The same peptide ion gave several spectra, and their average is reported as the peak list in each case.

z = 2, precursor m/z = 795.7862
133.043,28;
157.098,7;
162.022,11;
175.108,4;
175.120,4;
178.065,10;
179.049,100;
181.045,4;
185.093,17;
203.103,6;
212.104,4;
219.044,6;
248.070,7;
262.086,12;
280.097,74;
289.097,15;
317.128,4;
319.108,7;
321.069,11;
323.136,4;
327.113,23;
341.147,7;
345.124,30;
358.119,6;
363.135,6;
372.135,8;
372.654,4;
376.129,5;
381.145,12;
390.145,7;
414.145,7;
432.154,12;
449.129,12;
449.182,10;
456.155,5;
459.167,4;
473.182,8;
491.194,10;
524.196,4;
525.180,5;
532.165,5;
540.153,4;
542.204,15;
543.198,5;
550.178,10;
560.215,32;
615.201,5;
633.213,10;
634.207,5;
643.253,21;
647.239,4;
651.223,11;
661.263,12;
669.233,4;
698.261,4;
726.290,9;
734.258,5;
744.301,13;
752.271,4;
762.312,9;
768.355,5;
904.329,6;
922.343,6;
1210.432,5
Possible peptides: {"PSC[+57.0215]SQTTC[+57.0215]C[+57.0215]QTTC[+57.0215]": "99%"}
Modifications: carbamidomethylation on C3, carbamidomethylation on C8, carbamidomethylation on C9 and carbamidomethylation on C13; Chemical formula: C57H95N19O26S4; Matched intensity: 79%; Source protein: Keratin-associated protein 4-1 (KRTAP4-1, Q9BYQ7); Organism: Homo sapiens; Residues the ladder does not order: P1-S2, C9-Q10
Explained peaks: Imm-C(cam) = 133.043; a2 = 157.098; int TT-CO = 175.108; y1 = 179.049; b2 = 185.093; int TT = 203.103; int SC[+57.0215] = 248.070; y2-H2O = 262.086; y2 = 280.097; int C[+57.0215]Q = 289.097; a3 = 317.128; int C[+57.0215]C[+57.0215] = 321.069; b3-H2O = 327.113; b3 = 345.124; int C[+57.0215]SQ-H2O = 358.119; y3-H2O = 363.135; int C[+57.0215]QT-H2O = 372.135; int C[+57.0215]SQ = 376.129; y3 = 381.145; int C[+57.0215]QT = 390.145; b4-H2O = 414.145; b4 = 432.154; int C[+57.0215]C[+57.0215]Q = 449.129; y4-H2O = 491.194; b5-H2O = 542.204; b5-H2O M+1 = 543.198; int TC[+57.0215]C[+57.0215]Q = 550.178; b5 = 560.215; b6-H2O = 643.253; y5-H2O = 651.223; b6 = 661.263; y5 = 669.233; b7-H2O = 744.301; b7 = 762.312; b8-H2O = 904.329; b8 = 922.343; b10 = 1210.432

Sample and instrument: Source species: Homo sapiens. The fragmentation method was HCD.